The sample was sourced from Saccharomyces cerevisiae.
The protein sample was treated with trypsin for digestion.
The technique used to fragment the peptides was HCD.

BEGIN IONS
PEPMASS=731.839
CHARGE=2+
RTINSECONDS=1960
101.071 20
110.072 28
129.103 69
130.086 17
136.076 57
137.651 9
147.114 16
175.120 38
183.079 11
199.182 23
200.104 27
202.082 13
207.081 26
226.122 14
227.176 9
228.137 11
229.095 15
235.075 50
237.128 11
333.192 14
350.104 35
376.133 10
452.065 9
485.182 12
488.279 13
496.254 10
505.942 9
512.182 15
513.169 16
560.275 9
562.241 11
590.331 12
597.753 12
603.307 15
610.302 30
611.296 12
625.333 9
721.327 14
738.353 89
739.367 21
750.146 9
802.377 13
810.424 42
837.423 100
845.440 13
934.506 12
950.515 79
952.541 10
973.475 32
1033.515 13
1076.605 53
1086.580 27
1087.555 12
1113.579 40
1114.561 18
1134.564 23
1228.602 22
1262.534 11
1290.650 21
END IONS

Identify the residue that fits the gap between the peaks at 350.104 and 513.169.
That is a gap of 163.065, so it matches tyrosine (Y) (residue mass 163.063).

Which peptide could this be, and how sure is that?
M(+15.99)SN(+0.98)YLVQNYGTR
ID confidence: 99%

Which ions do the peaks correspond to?
| m/z | ion |
|---|---|
| 101.071 | imm Q |
| 136.076 | imm Y |
| 175.120 | y1+ |
| 207.081 | a2+ |
| 228.137 | internal VQ |
| 235.075 | b2+ |
| 333.192 | y3+ |
| 350.104 | b3+ |
| 496.254 | y4+ |
| 513.169 | b4+ |
| 610.302 | y5+ |
| 721.327 | y6-NH3+ |
| 738.353 | y6+ |
| 837.423 | y7+ |
| 950.515 | y8+ |
| 1113.579 | y9+ |
| 1228.602 | y10+ |

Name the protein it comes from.
Glycerol-3-phosphate dehydrogenase, mitochondrial (GUT2, P32191), residues 519 to 530.

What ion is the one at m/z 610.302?
The peak at m/z 610.302 is assigned to y5+, which represents the last 5 residues (NYGTR), charge 1+.

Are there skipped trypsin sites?
It has none.